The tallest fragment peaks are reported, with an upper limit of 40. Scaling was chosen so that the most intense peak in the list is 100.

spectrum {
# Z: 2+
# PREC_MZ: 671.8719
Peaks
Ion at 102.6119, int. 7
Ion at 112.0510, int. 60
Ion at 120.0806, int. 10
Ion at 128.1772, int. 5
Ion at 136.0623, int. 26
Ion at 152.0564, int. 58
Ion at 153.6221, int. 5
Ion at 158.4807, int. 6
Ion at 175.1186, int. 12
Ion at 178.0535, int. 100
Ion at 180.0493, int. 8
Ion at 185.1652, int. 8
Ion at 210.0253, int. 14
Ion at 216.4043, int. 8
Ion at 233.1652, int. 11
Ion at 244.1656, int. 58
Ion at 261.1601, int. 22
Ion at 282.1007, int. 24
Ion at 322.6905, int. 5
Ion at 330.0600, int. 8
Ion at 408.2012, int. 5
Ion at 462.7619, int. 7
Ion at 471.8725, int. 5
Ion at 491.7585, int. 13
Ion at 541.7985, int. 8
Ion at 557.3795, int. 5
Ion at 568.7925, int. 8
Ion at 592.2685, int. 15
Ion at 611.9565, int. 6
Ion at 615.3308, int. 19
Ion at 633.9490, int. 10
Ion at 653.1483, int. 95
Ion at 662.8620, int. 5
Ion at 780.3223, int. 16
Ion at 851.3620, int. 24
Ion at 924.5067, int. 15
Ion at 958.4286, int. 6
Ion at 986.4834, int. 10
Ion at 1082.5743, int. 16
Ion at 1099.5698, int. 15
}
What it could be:
1. LFASHSTIELPK, high
Mods: none
Chemical formula: C62H99N15O18
Mass error: -0.0 ppm
Share of listed intensity explained: 26%
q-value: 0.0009
Source protein: ATP-dependent RNA helicase DeaD (deaD, Q8XA87)
Protein positions: 524-535
Species: Escherichia coli
Order not shown by the fragments: A3-S4, H5-E9, P11-K12
Matched peaks: immonium F = 120.0806, a2 = 233.1652, y2 = 244.1656, b2 = 261.1601, y8^2 = 462.7619, y10^2 = 541.7985, y11^2 = 615.3308, precursor-H2O^2 = 662.8620, y8 = 924.5067, b9 = 986.4834, y10 = 1082.5743, b10 = 1099.5698

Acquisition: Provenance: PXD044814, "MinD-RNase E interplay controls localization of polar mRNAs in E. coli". organism=Escherichia coli. Recorded for this sample: strain: chi1488 (minicell-producing); material: minicells (cell poles); extract: anti-GFP pull-down of MS2-GFP-bound RNA, on-bead tryptic digest. Digestion: trypsin. The peptides were measured on Q Exactive Plus. Processing: isotope clusters collapsed and converted to charge 1; other peaks left as measured.